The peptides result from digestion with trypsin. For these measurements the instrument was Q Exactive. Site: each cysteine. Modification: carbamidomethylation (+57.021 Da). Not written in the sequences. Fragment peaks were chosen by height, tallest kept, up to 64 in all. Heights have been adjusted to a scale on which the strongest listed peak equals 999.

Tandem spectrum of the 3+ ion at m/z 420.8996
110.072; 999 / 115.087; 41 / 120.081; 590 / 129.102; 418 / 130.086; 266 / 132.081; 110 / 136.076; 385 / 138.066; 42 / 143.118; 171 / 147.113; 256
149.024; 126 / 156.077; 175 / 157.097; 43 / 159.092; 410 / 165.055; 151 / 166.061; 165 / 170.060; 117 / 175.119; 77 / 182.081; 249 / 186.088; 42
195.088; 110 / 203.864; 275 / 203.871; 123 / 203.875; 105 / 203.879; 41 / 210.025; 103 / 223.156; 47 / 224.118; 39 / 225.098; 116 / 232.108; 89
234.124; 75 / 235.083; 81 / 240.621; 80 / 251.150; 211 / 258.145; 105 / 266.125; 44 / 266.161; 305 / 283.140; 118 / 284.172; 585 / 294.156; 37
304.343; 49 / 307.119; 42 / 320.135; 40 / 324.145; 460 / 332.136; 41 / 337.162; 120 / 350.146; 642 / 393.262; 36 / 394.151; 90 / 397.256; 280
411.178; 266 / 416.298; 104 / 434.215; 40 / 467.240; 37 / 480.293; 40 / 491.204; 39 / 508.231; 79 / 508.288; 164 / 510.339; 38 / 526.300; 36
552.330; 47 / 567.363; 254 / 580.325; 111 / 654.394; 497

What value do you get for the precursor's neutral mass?
Neutral mass: 1259.677 Da; formula: (m/z − 1.00728) × 3.

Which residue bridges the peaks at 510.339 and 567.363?
Peak-to-peak difference 57.024; matches glycine (G), residue mass 57.021.

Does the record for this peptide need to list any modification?
No, none to report.

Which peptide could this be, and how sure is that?
WHSPVSGIIHK (firm)

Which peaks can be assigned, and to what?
[(110.072, "imm(H)"), (129.102, "y1-H2O"), (130.086, "y1-NH3"), (147.113, "y1"), (159.092, "imm(W)"), (258.145, "internal-SGI"), (266.161, "y2-H2O"), (284.172, "y2"), (324.145, "b2"), (397.256, "y3"), (411.178, "b3"), (508.231, "b4"), (510.339, "y4"), (567.363, "y5"), (654.394, "y6")]

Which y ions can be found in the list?
y1, y2, y3, y4, y5 and y6.

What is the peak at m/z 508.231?
m/z: 508.231 | Ion: b4 | Description: the first 4 residues (WHSP), charge 1+